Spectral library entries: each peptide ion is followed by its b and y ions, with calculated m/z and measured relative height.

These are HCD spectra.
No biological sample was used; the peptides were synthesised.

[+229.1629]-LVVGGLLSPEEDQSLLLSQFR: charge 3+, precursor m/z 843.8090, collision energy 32
(175.1190,11.0%) = y1;
(322.1874,14.0%) = y2;
(343.2543,6.0%) = b1;
(442.3227,11.0%) = b2;
(450.2459,16.0%) = y3;
(537.2780,61.0%) = y4;
(541.3911,13.0%) = b3;
(598.4125,5.0%) = b4;
(650.3621,45.0%) = y5;
(655.4340,37.0%) = b5;
(763.4461,46.0%) = y6;
(768.5181,84.0%) = b6;
(781.3965,31.0%) = y13 2+;
(824.9125,3.0%) = y14 2+;
(876.5302,23.0%) = y7;
(881.6022,67.0%) = b7;
(963.5622,31.0%) = y8;
(968.6342,100.0%) = b8;
(1091.6207,14.0%) = y9;
(1194.7295,6.0%) = b10;
(1206.6477,17.0%) = y10;
(1323.7721,5.0%) = b11;
(1335.6903,12.0%) = y11;
(1438.7991,5.0%) = b12;
(1464.7329,6.0%) = y12;
(1561.7856,27.0%) = y13;
(1648.8177,6.0%) = y14

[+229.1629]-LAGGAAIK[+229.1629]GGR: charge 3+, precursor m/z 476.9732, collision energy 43
(175.1190,100.0%) = y1;
(232.1404,13.0%) = y2;
(289.1619,12.0%) = y3;
(323.7135,3.0%) = y4 2+;
(343.2543,46.0%) = b1;
(380.2556,5.0%) = y5 2+;
(414.2914,16.0%) = b2;
(471.3128,12.0%) = b3;
(479.8034,6.0%) = y8 2+;
(508.3141,19.0%) = y9 2+;
(528.3343,40.0%) = b4;
(543.8327,61.0%) = y10 2+;
(570.8789,13.0%) = b8 2+;
(599.3714,54.0%) = b5;
(646.4198,6.0%) = y4;
(670.4086,42.0%) = b6;
(759.5038,5.0%) = y5;
(783.4926,9.0%) = b7;
(830.5410,7.0%) = y6;
(1015.6210,10.0%) = y9;
(1086.6581,17.0%) = y10

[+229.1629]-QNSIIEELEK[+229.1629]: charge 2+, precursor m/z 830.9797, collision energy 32
(358.2288,79.0%) = b1;
(376.2757,100.0%) = y1;
(472.2717,32.0%) = b2;
(505.3183,34.0%) = y2;
(559.3038,51.0%) = b3;
(618.4024,40.0%) = y3;
(672.3878,70.0%) = b4;
(747.4450,39.0%) = y4;
(785.4719,47.0%) = b5;
(876.4876,52.0%) = y5;
(914.5145,42.0%) = b6;
(989.5717,65.0%) = y6;
(1043.5570,48.0%) = b7;
(1102.6558,21.0%) = y7;
(1156.6411,25.0%) = b8;
(1189.6877,23.0%) = y8;
(1285.6837,36.0%) = b9;
(1303.7307,49.0%) = y9

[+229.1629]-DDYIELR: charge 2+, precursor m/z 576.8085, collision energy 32
(175.1190,39.3%) = y1;
(288.2030,96.4%) = y2;
(345.1971,10.7%) = b1;
(460.2241,39.3%) = b2;
(623.2874,28.6%) = b3;
(693.3930,32.2%) = y5;
(736.3715,32.2%) = b4;
(808.4199,14.3%) = y6;
(865.4141,100.0%) = b5;
(978.4982,14.3%) = b6